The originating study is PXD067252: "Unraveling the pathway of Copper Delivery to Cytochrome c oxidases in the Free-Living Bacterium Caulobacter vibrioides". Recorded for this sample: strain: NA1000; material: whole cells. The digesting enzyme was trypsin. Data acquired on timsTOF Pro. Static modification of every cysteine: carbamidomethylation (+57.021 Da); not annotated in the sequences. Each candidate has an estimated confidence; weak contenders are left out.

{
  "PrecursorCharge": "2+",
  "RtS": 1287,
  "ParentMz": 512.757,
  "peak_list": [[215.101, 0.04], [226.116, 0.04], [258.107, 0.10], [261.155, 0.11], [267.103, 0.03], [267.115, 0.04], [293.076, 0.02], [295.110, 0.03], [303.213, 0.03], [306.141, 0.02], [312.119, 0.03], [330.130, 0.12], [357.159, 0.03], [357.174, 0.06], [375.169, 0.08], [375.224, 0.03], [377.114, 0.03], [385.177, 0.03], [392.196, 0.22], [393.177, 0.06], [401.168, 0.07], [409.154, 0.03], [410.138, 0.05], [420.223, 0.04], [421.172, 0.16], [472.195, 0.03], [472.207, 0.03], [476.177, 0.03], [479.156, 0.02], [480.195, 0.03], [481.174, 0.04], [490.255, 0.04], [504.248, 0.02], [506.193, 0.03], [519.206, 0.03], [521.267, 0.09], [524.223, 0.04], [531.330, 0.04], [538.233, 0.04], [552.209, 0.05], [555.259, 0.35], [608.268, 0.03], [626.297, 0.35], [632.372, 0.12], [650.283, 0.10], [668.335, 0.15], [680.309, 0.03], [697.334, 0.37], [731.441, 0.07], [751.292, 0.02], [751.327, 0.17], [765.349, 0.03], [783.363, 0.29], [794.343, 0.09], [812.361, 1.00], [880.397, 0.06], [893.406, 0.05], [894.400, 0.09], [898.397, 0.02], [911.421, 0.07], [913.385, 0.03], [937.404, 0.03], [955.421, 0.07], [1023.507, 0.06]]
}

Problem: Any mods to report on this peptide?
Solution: No.

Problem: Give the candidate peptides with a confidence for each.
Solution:
* LQDFTTGSR, high

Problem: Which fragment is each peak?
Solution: 357.17: b3, 420.22: y4, 504.25: b4, 521.27: y5, 668.34: y6, 765.35: y7-18, 783.36: y7, 893.41: y8-18, 894.40: y8-17, 911.42: y8
Further peaks fit a co-eluting peptide: AGFTCDVEK [z=2] - 375.22: y3, 650.28: y5, 751.33: y6, 898.40: y7, 955.42: y8